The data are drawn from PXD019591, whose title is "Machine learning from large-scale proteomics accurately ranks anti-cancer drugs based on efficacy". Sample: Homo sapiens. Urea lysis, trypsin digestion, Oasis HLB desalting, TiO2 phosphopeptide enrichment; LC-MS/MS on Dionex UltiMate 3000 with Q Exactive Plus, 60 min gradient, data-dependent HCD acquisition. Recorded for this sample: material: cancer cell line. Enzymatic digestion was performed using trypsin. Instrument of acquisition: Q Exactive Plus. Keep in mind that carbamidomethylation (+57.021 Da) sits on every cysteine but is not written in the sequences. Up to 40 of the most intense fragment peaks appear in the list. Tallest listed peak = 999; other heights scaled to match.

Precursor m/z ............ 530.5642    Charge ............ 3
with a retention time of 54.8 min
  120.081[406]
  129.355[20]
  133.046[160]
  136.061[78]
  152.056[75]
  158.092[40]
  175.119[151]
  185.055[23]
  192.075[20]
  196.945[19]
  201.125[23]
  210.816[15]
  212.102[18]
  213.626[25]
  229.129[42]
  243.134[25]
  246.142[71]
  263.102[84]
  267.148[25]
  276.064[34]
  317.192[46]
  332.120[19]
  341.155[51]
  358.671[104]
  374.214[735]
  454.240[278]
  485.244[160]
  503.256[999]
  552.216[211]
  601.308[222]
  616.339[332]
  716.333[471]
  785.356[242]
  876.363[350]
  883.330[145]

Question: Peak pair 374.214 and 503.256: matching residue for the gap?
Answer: The separation is 129.042, consistent with glutamate (E) at residue mass 129.043.

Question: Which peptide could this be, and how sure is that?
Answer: {"S(+79.97)RDIFDCLEGAAR": 0.99}

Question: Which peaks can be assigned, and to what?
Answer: y5+ (503.256), y4+ (374.214), b6-H3PO4+ (716.333), immonium F (120.081), b7-H3PO4+ (876.363), y6+ (616.339), b4-H3PO4+ (454.240), b5-H3PO4+ (601.308), b4+ (552.216), y5-H2O+ (485.244), y1+ (175.119), b6-H3PO4++ (358.671), int(FD) (263.102), b3-H3PO4+ (341.155), y3+ (317.192), y2-NH3+ (229.129), y1-NH3+ (158.092), int(DC) (276.064), int(LE) (243.134)

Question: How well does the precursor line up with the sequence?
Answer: We calculate m/z 530.5641, so the error is +0.2 ppm.

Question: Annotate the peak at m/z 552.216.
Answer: The ion observed at m/z 552.216 is b4+. It represents the first 4 residues (SRDI), charge 1+.

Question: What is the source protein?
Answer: U5 small nuclear ribonucleoprotein TSSC4 (TSSC4, Q9Y5U2), residues 93 to 105.